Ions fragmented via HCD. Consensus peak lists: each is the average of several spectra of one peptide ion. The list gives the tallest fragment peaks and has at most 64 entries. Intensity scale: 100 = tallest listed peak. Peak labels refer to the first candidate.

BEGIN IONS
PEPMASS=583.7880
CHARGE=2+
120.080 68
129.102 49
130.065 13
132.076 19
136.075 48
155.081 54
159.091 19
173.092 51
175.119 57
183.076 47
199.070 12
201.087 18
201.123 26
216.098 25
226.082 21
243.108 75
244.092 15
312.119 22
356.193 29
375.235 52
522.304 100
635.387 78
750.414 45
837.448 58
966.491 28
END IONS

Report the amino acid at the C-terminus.
Arginine, R.

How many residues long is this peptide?
It contains 10 residues.

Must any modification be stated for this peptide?
No, none.

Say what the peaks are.
175.119 → y1
375.235 → y3
522.304 → y4
635.387 → y5
750.414 → y6
837.448 → y7
966.491 → y8
201.087 → b2
183.076 → b2-H2O
312.119 → b3-H2O
173.092 → a2
201.123 → int(SI)
120.080 → Imm-F

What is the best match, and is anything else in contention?
#1 EAESDIFSIR 99%

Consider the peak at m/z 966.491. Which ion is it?
You are looking at y8 at m/z 966.491, which corresponds to the last 8 residues (ESDIFSIR), charge 1+.